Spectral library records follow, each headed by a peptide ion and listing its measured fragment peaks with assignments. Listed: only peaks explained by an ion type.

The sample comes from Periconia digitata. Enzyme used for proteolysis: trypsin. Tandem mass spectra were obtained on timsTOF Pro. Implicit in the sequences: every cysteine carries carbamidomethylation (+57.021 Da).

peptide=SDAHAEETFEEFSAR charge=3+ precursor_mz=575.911
(738.337; 100) (y6)
(841.328; 97) (b8)
(609.293; 96) (y5)
(823.318; 68) (b8-H2O)
(480.252; 62) (y4)
(740.285; 53) (b7)
(1117.442; 34) (b10)
(988.396; 33) (b9)
(970.385; 31) (b9-H2O)
(885.402; 31) (y7)
(720.325; 29) (y6-H2O)
(611.247; 26) (b6)
(333.183; 17) (y3)
(482.199; 13) (b5)
(591.285; 13) (y5-H2O)
(1246.484; 10) (b11)
(1099.429; 9) (b10-H2O)
(411.160; 9) (b4)
(712.286; 6) (a7)
(867.392; 5) (y7-H2O)
(813.331; 5) (a8)
(1089.449; 5) (a10)
(960.398; 4) (a9)
(277.115; 3) (int FE)
ID confidence: 99%

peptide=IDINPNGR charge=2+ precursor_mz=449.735
(785.386; 100) (y7)
(670.357; 75) (y6)
(443.234; 64) (y4)
(540.254; 15) (y5-NH3)
(557.275; 13) (y5)
(335.679; 7) (y6++)
(342.196; 7) (b3)
ID confidence: 98%